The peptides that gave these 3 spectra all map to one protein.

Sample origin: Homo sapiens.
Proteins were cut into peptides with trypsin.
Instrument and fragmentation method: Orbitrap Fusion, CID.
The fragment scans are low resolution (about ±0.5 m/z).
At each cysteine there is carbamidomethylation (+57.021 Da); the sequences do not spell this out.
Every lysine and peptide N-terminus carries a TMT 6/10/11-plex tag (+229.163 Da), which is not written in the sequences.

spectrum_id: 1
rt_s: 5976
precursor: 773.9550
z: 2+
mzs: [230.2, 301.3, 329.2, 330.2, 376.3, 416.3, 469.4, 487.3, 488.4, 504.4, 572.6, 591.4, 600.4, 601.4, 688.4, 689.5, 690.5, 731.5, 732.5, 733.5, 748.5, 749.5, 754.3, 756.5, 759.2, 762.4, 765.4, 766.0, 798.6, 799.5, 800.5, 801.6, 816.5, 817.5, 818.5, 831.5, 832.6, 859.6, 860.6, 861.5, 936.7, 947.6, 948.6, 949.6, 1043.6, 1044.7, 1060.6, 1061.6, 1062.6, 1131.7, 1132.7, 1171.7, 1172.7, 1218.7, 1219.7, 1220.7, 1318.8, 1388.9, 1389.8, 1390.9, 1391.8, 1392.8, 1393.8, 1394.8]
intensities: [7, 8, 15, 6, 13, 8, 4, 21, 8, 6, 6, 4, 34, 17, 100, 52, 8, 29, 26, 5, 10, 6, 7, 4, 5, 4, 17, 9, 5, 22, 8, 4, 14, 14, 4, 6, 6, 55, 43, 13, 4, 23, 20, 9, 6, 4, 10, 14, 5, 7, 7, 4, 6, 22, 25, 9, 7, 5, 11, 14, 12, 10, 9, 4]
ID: VSALMQPSQK
Certainty: firm
Peak assignments: a1 (301.3), b1 (329.2), y1 (376.3), b2 (416.3), b3-H2O (469.4), b3 (487.3), b3 iso1 (488.4), y2 (504.4), y3 (591.4), b4 (600.4), b4 iso1 (601.4), y4 (688.4), y4 iso1 (689.5), b5 (731.5), y5-H2O (798.6), y5-NH3 (799.5), y5-NH3 iso1 (800.5), y5 (816.5), a6 (831.5), b6 (859.6), y6 (947.6), y7 (1060.6), y8 (1131.7), b9 (1171.7), y9 (1218.7)

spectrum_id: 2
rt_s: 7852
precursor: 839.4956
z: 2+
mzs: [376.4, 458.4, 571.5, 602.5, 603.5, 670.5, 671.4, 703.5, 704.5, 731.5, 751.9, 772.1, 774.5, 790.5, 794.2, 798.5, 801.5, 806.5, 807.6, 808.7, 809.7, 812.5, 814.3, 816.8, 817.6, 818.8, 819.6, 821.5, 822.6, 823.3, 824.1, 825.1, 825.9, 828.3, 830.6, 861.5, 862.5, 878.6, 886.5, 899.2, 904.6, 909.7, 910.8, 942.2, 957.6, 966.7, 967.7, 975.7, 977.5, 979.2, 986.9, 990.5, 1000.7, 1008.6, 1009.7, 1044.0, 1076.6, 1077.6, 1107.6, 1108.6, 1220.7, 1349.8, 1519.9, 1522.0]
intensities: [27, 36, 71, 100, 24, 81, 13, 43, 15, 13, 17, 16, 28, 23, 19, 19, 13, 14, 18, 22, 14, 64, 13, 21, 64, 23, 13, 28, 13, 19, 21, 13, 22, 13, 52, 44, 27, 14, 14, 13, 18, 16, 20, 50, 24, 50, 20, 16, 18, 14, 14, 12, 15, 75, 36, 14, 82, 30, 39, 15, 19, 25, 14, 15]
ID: VELVFSATPEK
Certainty: firm
Peak assignments: y1 (376.4), b2 (458.4), b3 (571.5), y3 (602.5), y3 iso1 (603.5), b4 (670.5), b4 iso1 (671.4), y4 (703.5), y4 iso1 (704.5), y5 (774.5), b5 (817.6), p-H2O++ (830.6), y6 (861.5), y6 iso1 (862.5), b6-H2O (886.5), b6 (904.6), b7-H2O (957.6), b7 (975.7), y7 (1008.6), y7 iso1 (1009.7), b8 (1076.6), b8 iso1 (1077.6), y8 (1107.6), y8 iso1 (1108.6), y9 (1220.7), y10 (1349.8)

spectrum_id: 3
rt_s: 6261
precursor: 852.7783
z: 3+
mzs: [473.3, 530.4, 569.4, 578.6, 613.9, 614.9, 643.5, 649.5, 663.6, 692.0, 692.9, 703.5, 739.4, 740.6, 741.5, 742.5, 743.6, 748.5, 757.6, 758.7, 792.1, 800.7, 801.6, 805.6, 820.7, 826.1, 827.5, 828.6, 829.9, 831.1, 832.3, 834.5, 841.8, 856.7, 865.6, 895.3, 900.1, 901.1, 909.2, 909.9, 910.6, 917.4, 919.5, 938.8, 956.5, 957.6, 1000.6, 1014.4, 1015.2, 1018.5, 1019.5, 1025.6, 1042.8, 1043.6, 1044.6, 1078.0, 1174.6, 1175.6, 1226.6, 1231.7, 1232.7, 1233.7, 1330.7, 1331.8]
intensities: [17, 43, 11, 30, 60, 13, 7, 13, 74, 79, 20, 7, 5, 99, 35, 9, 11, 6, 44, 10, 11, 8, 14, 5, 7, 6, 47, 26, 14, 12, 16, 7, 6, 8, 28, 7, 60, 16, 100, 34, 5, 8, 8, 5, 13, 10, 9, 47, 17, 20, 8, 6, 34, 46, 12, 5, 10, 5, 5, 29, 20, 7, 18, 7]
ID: SCPETLTHAVGMSESPIGPK
Certainty: firm
Peak assignments: y2 (473.3), y3 (530.4), b8++ (578.6), b9++ (613.9), y4 (643.5), b10++ (663.6), b11++ (692.0), y5 (740.6), y5 iso1 (741.5), b12-H2O++ (748.5), b12++ (757.6), b13-H2O++ (792.1), y14++ (820.7), y6 (827.5), y6 iso1 (828.6), b14++ (865.6), b15-H2O++ (900.1), b15++ (909.2), b6 (917.4), y7 (956.5), b17++ (1014.4), b7 (1018.5), b7 iso1 (1019.5), y8-H2O (1025.6), b18++ (1042.8), y8 (1043.6), y8 iso1 (1044.6), y9 (1174.6), y9 iso1 (1175.6), b9 (1226.6), y10 (1231.7), y10 iso1 (1232.7), y11 (1330.7), y11 iso1 (1331.8)

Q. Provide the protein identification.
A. Tensin-3 (TNS3, Q68CZ2).

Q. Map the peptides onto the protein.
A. VSALMQPSQK (148-157), VELVFSATPEK (294-304), SCPETLTHAVGMSESPIGPK (887-906).

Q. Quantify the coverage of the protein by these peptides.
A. Of the 1445 residues in the protein, the peptides cover 41, or 3%.